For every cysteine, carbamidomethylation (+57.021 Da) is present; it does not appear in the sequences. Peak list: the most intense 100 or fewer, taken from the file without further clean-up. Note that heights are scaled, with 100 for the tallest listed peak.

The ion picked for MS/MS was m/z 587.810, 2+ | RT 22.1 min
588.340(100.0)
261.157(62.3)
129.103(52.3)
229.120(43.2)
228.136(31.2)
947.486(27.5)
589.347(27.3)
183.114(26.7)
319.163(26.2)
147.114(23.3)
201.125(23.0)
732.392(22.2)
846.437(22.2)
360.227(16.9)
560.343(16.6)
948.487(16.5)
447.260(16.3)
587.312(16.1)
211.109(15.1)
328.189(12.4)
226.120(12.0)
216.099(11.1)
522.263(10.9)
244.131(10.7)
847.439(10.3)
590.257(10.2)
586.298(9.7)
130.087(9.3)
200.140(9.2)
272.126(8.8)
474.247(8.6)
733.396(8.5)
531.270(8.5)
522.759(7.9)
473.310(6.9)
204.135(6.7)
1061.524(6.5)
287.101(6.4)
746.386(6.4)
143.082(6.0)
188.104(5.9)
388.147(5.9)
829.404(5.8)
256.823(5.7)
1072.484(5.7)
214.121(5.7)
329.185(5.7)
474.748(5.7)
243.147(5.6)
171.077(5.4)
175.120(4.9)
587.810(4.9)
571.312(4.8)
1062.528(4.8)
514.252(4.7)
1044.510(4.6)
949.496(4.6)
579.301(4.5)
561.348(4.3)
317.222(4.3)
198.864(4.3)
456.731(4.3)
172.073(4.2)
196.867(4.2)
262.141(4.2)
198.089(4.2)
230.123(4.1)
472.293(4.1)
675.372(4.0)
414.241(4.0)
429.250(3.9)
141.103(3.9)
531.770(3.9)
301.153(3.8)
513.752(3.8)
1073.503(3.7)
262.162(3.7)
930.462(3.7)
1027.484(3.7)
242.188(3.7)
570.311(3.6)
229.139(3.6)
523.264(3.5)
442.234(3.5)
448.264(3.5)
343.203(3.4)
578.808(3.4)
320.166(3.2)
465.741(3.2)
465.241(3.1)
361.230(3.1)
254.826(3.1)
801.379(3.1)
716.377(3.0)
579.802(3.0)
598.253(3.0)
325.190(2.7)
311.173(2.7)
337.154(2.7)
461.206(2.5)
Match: LNTNGDIKGDK
Assignment confidence: 0.99
Backbone bonds with an ion: 10 of 10; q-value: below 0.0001; Protein: Ecm33p (ECM33, A0A1D8PCY4); Position in protein: 342-352; Taxon: Candida albicans; Neutral mass: 1173.605 Da; Residues whose order the peaks leave open: none
Fragment matches: 147.11 [y1+], 262.14 [y2+], 319.16 [y3+], 447.26 [y4+], 560.34 [y5+], 675.37 [y6+], 732.39 [y7+], 846.44 [y8+], 947.49 [y9+], 474.25 [y9++], 1061.52 [y10+], 531.27 [y10++], 228.14 [b2+], 329.19 [b3+], 129.10 [y1-H2O+], 130.09 [y1-NH3+], 244.13 [y2-H2O+], 301.15 [y3-H2O+], 429.25 [y4-H2O+], 829.40 [y8-NH3+], 930.46 [y9-NH3+], 465.24 [y9-H2O++], 1044.51 [y10-NH3+], 522.26 [y10-H2O++], 522.76 [y10-NH3++], 211.11 [b2-NH3+], 311.17 [b3-H2O+], 598.25 [b6-NH3+], 200.14 [a2+], 578.81 [prec-H2O++], 579.30 [prec-NH3++], 587.81 [prec++], 172.07 [internal NG], 188.10 [internal NT-CO], 198.09 [internal NT-H2O], 201.13 [internal DI-CO], 216.10 [internal NT], 229.12 [internal DI], 242.19 [internal IK], 287.10 [internal NGD], 388.15 [internal TNGD], 414.24 [internal GDIK], 229.14 [b2+ isotope], 230.12 [internal DI isotope], 320.17 [y3+ isotope], 448.26 [y4+ isotope], 465.74 [y9-H2O++ isotope], 474.75 [y9++ isotope], 523.26 [y10-NH3++ isotope], 531.77 [y10++ isotope], 561.35 [y5+ isotope], 579.80 [prec-NH3++ isotope], 733.40 [y7+ isotope], 847.44 [y8+ isotope], 948.49 [y9+ isotope], 949.50 [y9+ 2nd isotope], 1062.53 [y10+ isotope]

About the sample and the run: Material from Candida albicans was analysed. Recorded for this sample: material: isolated mitochondria; extract: FASP trypsin digest. Protease for the digest: trypsin. Fragmentation was carried out by HCD, with LTQ Orbitrap Elite as the instrument.